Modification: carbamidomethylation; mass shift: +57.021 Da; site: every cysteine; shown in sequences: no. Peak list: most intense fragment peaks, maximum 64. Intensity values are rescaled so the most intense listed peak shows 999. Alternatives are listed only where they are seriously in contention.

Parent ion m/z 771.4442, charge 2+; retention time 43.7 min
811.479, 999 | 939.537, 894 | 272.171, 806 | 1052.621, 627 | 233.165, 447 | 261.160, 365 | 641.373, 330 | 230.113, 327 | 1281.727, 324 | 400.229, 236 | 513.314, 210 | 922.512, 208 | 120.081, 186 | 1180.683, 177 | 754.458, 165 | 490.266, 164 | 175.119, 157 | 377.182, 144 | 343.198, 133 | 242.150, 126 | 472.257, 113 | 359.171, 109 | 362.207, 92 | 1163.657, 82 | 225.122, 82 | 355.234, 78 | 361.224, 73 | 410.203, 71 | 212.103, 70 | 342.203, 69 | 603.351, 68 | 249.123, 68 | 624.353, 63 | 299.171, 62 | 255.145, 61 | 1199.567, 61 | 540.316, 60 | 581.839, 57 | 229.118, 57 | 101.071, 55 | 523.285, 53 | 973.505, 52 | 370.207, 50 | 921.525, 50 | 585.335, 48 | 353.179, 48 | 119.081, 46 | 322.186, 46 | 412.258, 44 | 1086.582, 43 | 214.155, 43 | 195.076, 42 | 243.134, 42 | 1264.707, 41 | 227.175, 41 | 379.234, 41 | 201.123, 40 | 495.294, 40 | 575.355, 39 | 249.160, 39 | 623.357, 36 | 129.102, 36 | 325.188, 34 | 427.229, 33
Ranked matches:
1) IFTQLQGLQLQPR	99%
Modified residues: none | Precursor mass error: +0.8 ppm | Measured neutral mass: 1540.874 Da | Stretches of unproven order: I1-F2
Fragment assignments: 101.071 (imm(Q)); 120.081 (imm(F)); 175.119 (y1); 212.103 (int(TQ-H2O)); 214.155 (int(QL-CO)); 230.113 (int(TQ)); 233.165 (a2); 242.150 (int(QL)); 249.123 (int(FT)); 255.145 (y2-NH3); 261.160 (b2); 272.171 (y2); 299.171 (int(LQG)); 325.188 (int(TQL-H2O)); 343.198 (int(TQL)); 355.234 (int(LQL)); 359.171 (int(FTQ-H2O)); 362.207 (b3); 370.207 (int(QLQ)); 377.182 (int(FTQ)); 400.229 (y3); 412.258 (int(LQGL)); 427.229 (int(QLQG)); 472.257 (b4-H2O); 490.266 (b4); 513.314 (y4); 575.355 (a5); 585.335 (b5-H2O); 603.351 (b5); 641.373 (y5); 754.458 (y6); 811.479 (y7); 922.512 (y8-NH3); 939.537 (y8); 1052.621 (y9); 1163.657 (y10-NH3); 1180.683 (y10); 1264.707 (y11-NH3); 1281.727 (y11)

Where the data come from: Conditions of this sample: run type: standard. The fragmentation method was HCD. Source: synthetic peptides.